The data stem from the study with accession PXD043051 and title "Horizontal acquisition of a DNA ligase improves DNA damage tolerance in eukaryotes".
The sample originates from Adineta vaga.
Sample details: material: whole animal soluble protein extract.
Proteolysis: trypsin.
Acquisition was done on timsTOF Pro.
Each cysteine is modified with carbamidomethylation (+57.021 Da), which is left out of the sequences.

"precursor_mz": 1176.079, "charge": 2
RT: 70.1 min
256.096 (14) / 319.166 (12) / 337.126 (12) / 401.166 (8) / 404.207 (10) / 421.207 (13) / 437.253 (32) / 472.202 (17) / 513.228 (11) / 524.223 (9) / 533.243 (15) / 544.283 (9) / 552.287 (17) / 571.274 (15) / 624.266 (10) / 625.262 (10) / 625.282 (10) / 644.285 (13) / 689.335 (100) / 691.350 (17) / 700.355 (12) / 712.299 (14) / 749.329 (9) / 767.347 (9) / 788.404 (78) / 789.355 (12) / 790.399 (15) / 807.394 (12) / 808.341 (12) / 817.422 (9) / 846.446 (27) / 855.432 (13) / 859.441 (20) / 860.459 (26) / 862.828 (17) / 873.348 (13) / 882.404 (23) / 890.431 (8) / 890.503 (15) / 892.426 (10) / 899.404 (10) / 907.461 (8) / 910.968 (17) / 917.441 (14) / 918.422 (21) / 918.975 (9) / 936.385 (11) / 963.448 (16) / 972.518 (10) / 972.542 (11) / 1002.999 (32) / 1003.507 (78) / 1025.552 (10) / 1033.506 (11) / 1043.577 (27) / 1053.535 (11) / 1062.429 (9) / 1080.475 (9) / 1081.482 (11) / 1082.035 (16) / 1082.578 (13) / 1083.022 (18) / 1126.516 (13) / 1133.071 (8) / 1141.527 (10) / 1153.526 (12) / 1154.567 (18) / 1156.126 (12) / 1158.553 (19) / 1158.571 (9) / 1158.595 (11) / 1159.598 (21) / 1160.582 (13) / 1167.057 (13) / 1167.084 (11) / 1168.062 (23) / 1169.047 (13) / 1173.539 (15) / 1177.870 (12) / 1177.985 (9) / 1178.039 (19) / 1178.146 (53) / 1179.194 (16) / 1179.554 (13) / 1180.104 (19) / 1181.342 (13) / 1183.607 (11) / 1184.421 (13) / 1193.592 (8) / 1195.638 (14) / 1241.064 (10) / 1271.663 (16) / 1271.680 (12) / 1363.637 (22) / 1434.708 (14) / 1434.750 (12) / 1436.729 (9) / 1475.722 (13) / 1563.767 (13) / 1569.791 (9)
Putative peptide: not identified
Precursor neutral mass: 2350.143 Da